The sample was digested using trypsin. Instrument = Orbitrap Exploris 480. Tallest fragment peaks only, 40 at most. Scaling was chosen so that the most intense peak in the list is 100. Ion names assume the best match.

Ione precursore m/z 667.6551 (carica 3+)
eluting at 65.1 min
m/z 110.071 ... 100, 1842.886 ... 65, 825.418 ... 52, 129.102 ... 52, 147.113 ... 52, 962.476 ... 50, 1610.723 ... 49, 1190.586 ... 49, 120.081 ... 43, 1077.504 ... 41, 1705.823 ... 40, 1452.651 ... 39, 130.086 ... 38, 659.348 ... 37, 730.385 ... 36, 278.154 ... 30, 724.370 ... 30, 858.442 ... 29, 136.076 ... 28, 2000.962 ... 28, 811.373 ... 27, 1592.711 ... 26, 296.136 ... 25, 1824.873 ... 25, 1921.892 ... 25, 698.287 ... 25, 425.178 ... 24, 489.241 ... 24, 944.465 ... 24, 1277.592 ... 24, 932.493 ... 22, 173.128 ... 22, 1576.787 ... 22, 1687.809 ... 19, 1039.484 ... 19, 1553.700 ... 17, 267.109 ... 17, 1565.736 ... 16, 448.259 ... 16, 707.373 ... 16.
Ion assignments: 110.071 is imm. H, 120.081 is imm. F, 129.102 is y1-H2O, 130.086 is y1-NH3, 147.113 is y1, 267.109 is HE internal, 278.154 is y2, 296.136 is b3, 425.178 is b4, 448.259 is y4, 698.287 is b6, 724.370 is y6, 811.373 is b7, 825.418 is y7, 944.465 is y8-H2O, 962.476 is y8, 1039.484 is b9, 1077.504 is y9, 1190.586 is y10, 1277.592 is b11, 1553.700 is b13, 1576.787 is y13, 1592.711 is b14-H2O, 1610.723 is b14, 1687.809 is y14-H2O, 1705.823 is y14, 1824.873 is y15-H2O, 1842.886 is y15, 2000.962 is p
Rank 1: GTHESWILDHTFEGLMK
Match confidence: near certain
Not ruled out: -
PTMs: none | Chemical formula: C90H133N23O27S | Theoretical neutral mass: 1999.9462 Da | Mass error: -1.4 ppm | Share of listed intensity explained: 78% | Neutral mass: 1999.943 Da | Cleavage: one end was not made by the enzyme